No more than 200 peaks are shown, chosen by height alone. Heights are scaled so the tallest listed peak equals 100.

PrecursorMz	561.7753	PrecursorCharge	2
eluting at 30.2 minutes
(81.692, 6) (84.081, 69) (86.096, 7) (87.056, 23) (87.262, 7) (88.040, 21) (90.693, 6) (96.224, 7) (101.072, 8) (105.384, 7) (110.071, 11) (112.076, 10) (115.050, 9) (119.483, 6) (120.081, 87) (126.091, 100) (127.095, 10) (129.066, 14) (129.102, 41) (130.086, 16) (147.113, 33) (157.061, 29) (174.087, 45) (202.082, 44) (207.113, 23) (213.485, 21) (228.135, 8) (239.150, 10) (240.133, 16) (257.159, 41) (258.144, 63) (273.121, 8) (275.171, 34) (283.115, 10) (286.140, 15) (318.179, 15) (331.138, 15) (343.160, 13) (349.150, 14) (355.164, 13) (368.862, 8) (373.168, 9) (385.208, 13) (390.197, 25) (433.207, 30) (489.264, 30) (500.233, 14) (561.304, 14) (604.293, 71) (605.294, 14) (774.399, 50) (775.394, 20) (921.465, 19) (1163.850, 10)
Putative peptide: NSFK[+42.0106]DVDQK - high
Modifications: acetylation on K4
Calculated monoisotopic mass: 1121.5353 Da
Mass error: +0.7 ppm
Bonds covered: 7 of 8
Identified fragments:
147.113	y1
275.171	y2
390.197	y3
489.264	y4
604.293	y5
774.399	y6
921.465	y7
202.082	b2
349.150	b3
129.102	y1-H2O
130.086	y1-NH3
257.159	y2-H2O
258.144	y2-NH3
373.168	y3-NH3
331.138	b3-H2O
87.056	a1
174.087	a2
286.140	internal K[+42.0106]D
318.179	internal FK[+42.0106]
343.160	internal VDQ
385.208	internal K[+42.0106]DV
433.207	internal FK[+42.0106]D
500.233	internal K[+42.0106]DVD
84.081	immonium K-NH3
88.040	immonium D
101.072	immonium Q
120.081	immonium F
126.091	immonium K(ac)-NH3
127.095	immonium K(ac)-NH3 13C
605.294	y5 13C

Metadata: organism=Mus musculus. Conditions of this sample: strain: 3T3-L1; material: differentiating adipocyte cells; extract: acetyl-lysine peptide immunoaffinity enrichment. Proteolytic enzyme: trypsin. Instrument | Q Exactive HF.